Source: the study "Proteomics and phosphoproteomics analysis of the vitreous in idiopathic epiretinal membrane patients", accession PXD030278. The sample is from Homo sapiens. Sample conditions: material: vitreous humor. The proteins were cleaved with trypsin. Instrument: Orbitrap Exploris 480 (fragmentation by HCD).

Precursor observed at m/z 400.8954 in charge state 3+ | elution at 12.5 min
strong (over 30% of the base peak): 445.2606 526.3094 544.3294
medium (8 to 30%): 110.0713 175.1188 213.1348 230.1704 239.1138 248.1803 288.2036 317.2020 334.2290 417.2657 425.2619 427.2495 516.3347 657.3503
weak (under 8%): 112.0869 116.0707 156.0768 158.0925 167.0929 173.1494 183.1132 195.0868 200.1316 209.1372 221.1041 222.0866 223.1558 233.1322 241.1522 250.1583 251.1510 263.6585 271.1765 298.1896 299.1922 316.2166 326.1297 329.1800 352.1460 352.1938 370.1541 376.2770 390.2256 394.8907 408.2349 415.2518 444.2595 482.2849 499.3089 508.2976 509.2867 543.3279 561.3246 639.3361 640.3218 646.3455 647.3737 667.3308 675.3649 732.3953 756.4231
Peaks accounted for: 175.1188: y1; 288.2036: y2; 425.2619: y3; 213.1348: y3 2+; 526.3094: y4; 263.6585: y4 2+; 657.3503: y5; 329.1800: y5 2+; 756.4231: y6; 317.2020: b1; 445.2606: b2; 544.3294: b3; 675.3649: b4; 158.0925: y1-NH3; 271.1765: y2-NH3; 408.2349: y3-NH3; 508.2976: y4-H2O; 509.2867: y4-NH3; 639.3361: y5-H2O; 640.3218: y5-NH3; 427.2495: b2-H2O; 417.2657: a2; 516.3347: a3; 647.3737: a4; 394.8907: parent-H2O 3+; 221.1041: TH-H2O internal; 223.1558: HL-CO internal; 239.1138: TH internal; 251.1510: HL internal; 352.1460: MTH-H2O internal; 370.1541: MTH internal; 110.0713: H immonium; 112.0869: R-NH3 immonium; 230.1704: cleaved tag
Proposed sequence: [TMT6plex]-SQVMTHLR (0.99)
Modifications: a TMT 6/10/11-plex tag on the N-terminus; Mass error: -0.3 ppm; Share of listed intensity explained: 82%; From protein: Amyloid-beta precursor protein (APP, P05067); Order taken from the database: none